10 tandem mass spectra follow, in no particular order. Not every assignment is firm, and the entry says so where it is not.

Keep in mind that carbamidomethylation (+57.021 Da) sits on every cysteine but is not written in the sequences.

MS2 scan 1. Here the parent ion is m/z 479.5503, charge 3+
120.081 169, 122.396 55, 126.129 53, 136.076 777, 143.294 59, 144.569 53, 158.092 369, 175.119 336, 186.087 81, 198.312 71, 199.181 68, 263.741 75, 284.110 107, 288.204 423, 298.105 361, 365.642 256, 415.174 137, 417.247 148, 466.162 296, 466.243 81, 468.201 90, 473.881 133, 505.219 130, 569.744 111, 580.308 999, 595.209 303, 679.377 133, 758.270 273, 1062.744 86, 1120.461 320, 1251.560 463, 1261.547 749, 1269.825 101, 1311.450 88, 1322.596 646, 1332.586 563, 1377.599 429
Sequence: NALEEYVYELR with a calcium ion in place of two protons (+37.947 Da); the site is not settled
ID confidence: high
Ions assigned: imm. Y (136.076), a2 (158.092), y1 (175.119), b2 (186.087), y2 (288.204), y3 (417.247), precursor-NH3^3 (473.881), y7^2 (505.219), y8^2 (569.744), y4 (580.308), b5 (595.209), y5 (679.377), b6 (758.270), y8-H2O (1120.461), y9 (1251.560), y10 (1322.596)

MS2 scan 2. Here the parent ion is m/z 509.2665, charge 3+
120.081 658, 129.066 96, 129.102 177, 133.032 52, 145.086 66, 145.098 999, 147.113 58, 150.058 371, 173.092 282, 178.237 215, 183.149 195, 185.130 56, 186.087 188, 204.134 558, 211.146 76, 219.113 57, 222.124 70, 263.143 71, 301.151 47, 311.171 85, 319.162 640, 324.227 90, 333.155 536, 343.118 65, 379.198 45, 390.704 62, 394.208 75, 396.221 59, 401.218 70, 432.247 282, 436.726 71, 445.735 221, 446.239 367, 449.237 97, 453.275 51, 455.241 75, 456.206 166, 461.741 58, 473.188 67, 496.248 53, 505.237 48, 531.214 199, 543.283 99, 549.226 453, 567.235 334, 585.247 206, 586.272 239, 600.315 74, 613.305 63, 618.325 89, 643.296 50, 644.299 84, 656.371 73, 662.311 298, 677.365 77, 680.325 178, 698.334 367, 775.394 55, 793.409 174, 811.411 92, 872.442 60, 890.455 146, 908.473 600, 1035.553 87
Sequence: TAFGQLPILEIDGK and an aluminium ion in place of three protons (+23.958 Da), position not fixed by the fragments
ID confidence: high
Ions assigned: imm. F (120.081), y1-H2O (129.102), a2 (145.098), y1 (147.113), b2 (173.092), internal LP-CO (183.149), internal GQ (186.087), y2 (204.134), internal LP (211.146), internal AF (219.113), y3-H2O (301.151), y3 (319.162), internal LPI (324.227), internal FGQ (333.155), y4 (432.247), y8-H2O^2 (445.735), internal FGQL (446.239), b5 (505.237), y5-H2O (567.235), y5 (585.247), b6-H2O (600.315), b6 (618.325), y12^2 (677.365), y6-H2O (680.325), y6 (698.334), y7-H2O (793.409), y7 (811.411), y8-H2O (890.455), y8 (908.473)

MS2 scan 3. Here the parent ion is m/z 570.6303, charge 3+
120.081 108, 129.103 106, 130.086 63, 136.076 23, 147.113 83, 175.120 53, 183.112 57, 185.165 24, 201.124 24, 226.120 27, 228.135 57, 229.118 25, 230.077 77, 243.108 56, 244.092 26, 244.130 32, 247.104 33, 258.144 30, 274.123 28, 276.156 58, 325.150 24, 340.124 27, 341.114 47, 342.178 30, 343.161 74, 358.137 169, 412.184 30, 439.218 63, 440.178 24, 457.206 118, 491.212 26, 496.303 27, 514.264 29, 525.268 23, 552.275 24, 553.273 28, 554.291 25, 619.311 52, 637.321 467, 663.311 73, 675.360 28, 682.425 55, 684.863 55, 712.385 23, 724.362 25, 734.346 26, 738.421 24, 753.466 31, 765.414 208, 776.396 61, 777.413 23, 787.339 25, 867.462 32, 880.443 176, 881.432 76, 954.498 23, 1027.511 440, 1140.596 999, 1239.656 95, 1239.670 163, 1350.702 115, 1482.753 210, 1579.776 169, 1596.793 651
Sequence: LNN(+0.98)QVLFDKPTYEK
ID confidence: moderate
Close rivals: LNNQ(+0.98)VLFDKPTYEK, very low; LN(+0.98)NQVLFDKPTYEK, very low
The doubt is over which residue is modified.
Ions assigned, taking the likeliest candidate: imm. F (120.081), y1-H2O (129.103), y1-NH3 (130.086), imm. Y (136.076), y1 (147.113), b2 (228.135), internal NN(+0.98) (230.077), internal N(+0.98)Q (244.092), internal DK (244.130), y2-H2O (258.144), y2 (276.156), b3-H2O (325.150), b3 (343.161), internal NN(+0.98)Q (358.137), y3 (439.218), internal NN(+0.98)QV (457.206), internal PTYE (491.212), y8^2 (514.264), b5-H2O (552.275), y5-H2O (619.311), y5 (637.321), y11-H2O^2 (675.360), y6 (765.414), y7 (880.443), y8 (1027.511), y9 (1140.596), y10 (1239.656), y11-NH3 (1350.702), y12 (1482.753), y13-NH3 (1579.776), y13 (1596.793)

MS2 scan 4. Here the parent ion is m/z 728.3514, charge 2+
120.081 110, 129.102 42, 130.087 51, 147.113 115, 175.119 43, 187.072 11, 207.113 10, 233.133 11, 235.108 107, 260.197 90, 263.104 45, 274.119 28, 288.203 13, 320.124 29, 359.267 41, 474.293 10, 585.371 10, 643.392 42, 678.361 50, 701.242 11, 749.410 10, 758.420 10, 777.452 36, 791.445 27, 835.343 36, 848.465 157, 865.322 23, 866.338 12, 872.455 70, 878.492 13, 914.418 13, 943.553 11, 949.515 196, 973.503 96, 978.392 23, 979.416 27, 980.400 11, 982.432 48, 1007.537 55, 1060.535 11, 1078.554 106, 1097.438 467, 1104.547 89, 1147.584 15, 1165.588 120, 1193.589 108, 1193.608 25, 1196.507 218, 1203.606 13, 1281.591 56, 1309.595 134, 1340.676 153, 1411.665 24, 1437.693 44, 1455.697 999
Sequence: DFGEETPALDVLK + a sodium ion in place of a proton (+21.982 Da) (site open)
ID confidence: high
Ions assigned: imm. F (120.081), y1-H2O (129.102), y1-NH3 (130.087), y1 (147.113), a2 (235.108), y2 (260.197), b2 (263.104), b3 (320.124), y3 (359.267), y4 (474.293), b6 (701.242), y9 (1007.537), b10 (1097.438), y11 (1193.608), b11 (1196.507), b12 (1309.595), y12 (1340.676), precursor (1455.697)

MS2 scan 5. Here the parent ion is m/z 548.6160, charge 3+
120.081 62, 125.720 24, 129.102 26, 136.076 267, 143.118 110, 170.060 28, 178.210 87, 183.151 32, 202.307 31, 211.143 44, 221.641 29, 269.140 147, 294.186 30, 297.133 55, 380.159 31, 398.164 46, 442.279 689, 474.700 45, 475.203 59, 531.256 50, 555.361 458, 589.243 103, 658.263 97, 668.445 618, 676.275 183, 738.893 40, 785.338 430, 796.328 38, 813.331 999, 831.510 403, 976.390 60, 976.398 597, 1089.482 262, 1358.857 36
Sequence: QWYES(-18.01)HYLLPLGR
ID confidence: low
Close rivals: QWYE(-18.01)SHYLLPLGR, very low
The doubt is over which residue is modified.
Ions assigned, taking the likeliest candidate: imm. Y (136.076), internal LP-CO (183.151), internal LP (211.143), y4^2 (221.641), b2-H2O (297.133), b6-H2O^2 (398.164), y4 (442.279), y5 (555.361), b4-H2O (589.243), b5-H2O (658.263), y6 (668.445), b5 (676.275), a6 (785.338), b6 (813.331), y7 (831.510), b7 (976.398), b8 (1089.482)

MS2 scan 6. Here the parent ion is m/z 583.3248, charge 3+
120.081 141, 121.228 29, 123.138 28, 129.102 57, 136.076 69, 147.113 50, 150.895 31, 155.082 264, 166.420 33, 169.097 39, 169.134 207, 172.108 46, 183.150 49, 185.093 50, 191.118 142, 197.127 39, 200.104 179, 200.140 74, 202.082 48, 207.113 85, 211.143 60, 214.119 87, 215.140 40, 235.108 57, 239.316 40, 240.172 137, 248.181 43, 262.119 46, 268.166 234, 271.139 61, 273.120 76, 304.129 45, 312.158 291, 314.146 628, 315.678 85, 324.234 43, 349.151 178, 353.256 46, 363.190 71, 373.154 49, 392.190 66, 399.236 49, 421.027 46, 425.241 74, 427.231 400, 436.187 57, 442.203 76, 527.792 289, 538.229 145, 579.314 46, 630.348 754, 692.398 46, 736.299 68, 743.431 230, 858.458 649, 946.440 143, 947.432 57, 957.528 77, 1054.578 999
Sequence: (+43.01)-GVNLPGIPVDLPAVSEK
ID confidence: low
Close rivals: (+43.01)-GVNLPGLPVDLPAVSEK, very low
These differ only by I and L, which have the same mass.
Ions assigned, taking the likeliest candidate: y1-H2O (129.102), y1 (147.113), internal PG (155.082), internal PA (169.097), internal PV-CO (169.134), a2 (172.108), internal LP-CO (183.150), internal PV (197.127), b2 (200.104), internal LP (211.143), internal VN (214.119), internal LPG (268.166), internal PVD (312.158), b3 (314.146), y6^2 (315.678), y3 (363.190), a4 (399.236), internal IPVD (425.241), b4 (427.231), y10^2 (527.792), internal PGIPVD (579.314), y6 (630.348), y7 (743.431), y8 (858.458), y9 (957.528), y10 (1054.578)

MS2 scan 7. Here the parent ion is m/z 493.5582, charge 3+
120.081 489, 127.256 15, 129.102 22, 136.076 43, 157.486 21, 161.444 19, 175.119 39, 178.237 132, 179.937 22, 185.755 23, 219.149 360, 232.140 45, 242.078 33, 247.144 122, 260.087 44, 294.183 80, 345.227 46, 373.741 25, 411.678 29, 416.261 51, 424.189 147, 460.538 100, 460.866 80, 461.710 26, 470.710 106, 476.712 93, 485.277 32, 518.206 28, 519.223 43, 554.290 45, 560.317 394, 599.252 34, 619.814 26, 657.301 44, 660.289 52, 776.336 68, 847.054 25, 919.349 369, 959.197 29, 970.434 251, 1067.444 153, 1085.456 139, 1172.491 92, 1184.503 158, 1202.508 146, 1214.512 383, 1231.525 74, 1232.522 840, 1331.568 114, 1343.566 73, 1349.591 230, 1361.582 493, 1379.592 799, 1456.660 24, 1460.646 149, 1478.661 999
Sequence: VFFDVSADGSALGR with a calcium ion in place of two protons (+37.947 Da) (unlocalised)
ID confidence: high
Ions assigned: imm. F (120.081), y1 (175.119), a2 (219.149), y2 (232.140), b2 (247.144), y3 (345.227), y4 (416.261), y13^3 (460.538), y10-H2O^2 (476.712), y5-H2O (485.277), y6 (560.317), b8 (919.349), y10 (970.434), y11-H2O (1067.444), y11 (1085.456), y12-H2O (1214.512), y12 (1232.522), y13-H2O (1361.582), y13 (1379.592), precursor (1478.661)

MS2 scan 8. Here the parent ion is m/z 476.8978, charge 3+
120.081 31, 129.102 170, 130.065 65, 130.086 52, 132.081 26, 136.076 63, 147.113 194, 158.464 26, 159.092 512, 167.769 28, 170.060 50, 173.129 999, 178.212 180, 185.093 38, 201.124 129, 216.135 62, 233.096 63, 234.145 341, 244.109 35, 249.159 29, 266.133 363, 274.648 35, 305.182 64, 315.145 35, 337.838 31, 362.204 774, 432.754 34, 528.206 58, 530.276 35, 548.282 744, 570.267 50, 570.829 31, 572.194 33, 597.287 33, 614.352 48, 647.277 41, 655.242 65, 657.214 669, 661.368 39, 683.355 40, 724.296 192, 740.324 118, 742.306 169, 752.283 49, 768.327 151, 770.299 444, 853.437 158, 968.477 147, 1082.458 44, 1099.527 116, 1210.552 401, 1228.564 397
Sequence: SIEMDGLLWGASK with a sodium ion in place of a proton (+21.982 Da) (unlocalised)
ID confidence: high
Ions assigned: y1-H2O (129.102), y1-NH3 (130.086), y1 (147.113), imm. W (159.092), a2 (173.129), b2 (201.124), y2-H2O (216.135), y2 (234.145), internal WG (244.109), y5-NH3^2 (266.133), y5^2 (274.648), y3 (305.182), internal WGA (315.145), y4 (362.204), y5-H2O (530.276), y5 (548.282), b6 (655.242), y6 (661.368), a7 (740.324), b7 (768.327), y9 (968.477), y10 (1099.527), y11-H2O (1210.552), y11 (1228.564)

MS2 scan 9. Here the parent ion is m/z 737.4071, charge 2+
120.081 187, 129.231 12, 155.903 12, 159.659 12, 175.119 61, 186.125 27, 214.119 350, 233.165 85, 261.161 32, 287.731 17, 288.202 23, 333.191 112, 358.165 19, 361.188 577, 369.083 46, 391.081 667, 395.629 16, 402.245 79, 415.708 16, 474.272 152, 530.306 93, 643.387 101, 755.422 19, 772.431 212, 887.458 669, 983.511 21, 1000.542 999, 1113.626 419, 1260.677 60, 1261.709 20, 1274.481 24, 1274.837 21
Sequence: (+43.01)-GLFIIDELQNLR
ID confidence: high
Precursor error: +0.6 ppm
Cleavages seen: 10 of 11
Ions assigned: imm. F (120.081), y1 (175.119), a2 (186.125), b2 (214.119), internal LF-CO (233.165), internal LF (261.161), y2 (288.202), a3 (333.191), b3 (361.188), y3 (402.245), b4 (474.272), y4 (530.306), y5 (643.387), y6 (772.431), y7 (887.458), y8-NH3 (983.511), y8 (1000.542), y9 (1113.626)

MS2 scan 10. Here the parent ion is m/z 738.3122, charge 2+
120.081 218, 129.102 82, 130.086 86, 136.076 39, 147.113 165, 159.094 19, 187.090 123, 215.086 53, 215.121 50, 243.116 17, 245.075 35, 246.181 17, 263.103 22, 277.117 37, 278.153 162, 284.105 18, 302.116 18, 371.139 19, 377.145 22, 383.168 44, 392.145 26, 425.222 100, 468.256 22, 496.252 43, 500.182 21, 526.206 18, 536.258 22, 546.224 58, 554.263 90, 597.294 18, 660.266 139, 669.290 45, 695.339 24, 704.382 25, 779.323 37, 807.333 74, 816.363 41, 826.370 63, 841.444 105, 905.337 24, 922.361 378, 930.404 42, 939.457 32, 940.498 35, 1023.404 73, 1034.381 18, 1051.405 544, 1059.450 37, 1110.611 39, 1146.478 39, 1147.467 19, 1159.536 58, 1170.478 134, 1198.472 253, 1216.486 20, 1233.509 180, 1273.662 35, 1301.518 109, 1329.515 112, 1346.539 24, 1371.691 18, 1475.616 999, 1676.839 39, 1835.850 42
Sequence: none found

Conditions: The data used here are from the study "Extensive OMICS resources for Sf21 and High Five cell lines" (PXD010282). Organisms in this study: Spodoptera frugiperda and Trichoplusia ni. Cleavage enzyme: trypsin. Fragment peaks have been charge-reduced to 1+ wherever their charge could be determined.